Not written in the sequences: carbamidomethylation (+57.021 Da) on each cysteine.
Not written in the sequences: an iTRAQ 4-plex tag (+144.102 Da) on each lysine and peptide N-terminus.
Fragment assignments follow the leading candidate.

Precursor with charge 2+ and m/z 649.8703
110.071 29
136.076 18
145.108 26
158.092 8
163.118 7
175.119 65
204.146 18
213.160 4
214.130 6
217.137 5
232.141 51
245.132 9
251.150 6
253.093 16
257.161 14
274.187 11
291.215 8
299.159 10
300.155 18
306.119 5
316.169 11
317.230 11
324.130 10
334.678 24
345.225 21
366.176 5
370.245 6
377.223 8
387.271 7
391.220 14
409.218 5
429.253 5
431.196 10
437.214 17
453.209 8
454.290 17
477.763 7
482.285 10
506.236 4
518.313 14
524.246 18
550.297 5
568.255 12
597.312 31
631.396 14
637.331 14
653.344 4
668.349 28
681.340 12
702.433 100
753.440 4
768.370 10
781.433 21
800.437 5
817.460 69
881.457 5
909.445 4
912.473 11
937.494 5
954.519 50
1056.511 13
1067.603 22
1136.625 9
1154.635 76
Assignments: 175.119 = y1 +R, 274.187 = y2 +V, 387.271 = y3 +I, 518.313 = y4 +M, 631.396 = y5 +I, 702.433 = y6 +A, 817.460 = y7 +D, 954.519 = y8 +H, 477.763 = y8²⁺, 1067.603 = y9 +L, 232.141 = b1 +S, 345.225 = b2 +L, 482.285 = b3 +H, 597.312 = b4 +D, 668.349 = b5 +A, 334.678 = b5²⁺, 781.433 = b6 +I, 391.220 = b6²⁺, 912.473 = b7 +M, 158.092 = y1-NH3, 257.161 = y2-NH3, 370.245 = y3-NH3, 800.437 = y7-NH3, 937.494 = y8-NH3, 204.146 = a1, 317.230 = a2, 454.290 = a3, 753.440 = a6, 213.160 = internal-IV, 217.137 = internal-IM-CO, 245.132 = internal-IM, 251.150 = internal-LH, 253.093 = internal-HD, 300.155 = internal-DAI, 316.169 = internal-AIM, 324.130 = internal-HDA, 366.176 = internal-LHD, 429.253 = internal-AIMI, 431.196 = internal-DAIM, 437.214 = internal-LHDA, 110.071 = Imm-H, 145.108 = tag ion
Sequence: SLHDAIMIVR
Certainty: very strong
Runners-up: none in contention
Molecular formula: C54[13C]3H99N16[15N]O15S | Theoretical neutral mass: 1297.7298 Da | Precursor error: -2.9 ppm | Bonds covered: 9 of 9 | Organism: Mus musculus | Stretches of unproven order: none

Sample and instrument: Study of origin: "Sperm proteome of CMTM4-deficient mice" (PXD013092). The sample derives from Mus musculus. Recorded for this sample: material: sperm; itraq mix: Cmtm4 knockout and wild type. Digestion enzyme: trypsin. MS/MS acquired on Q Exactive.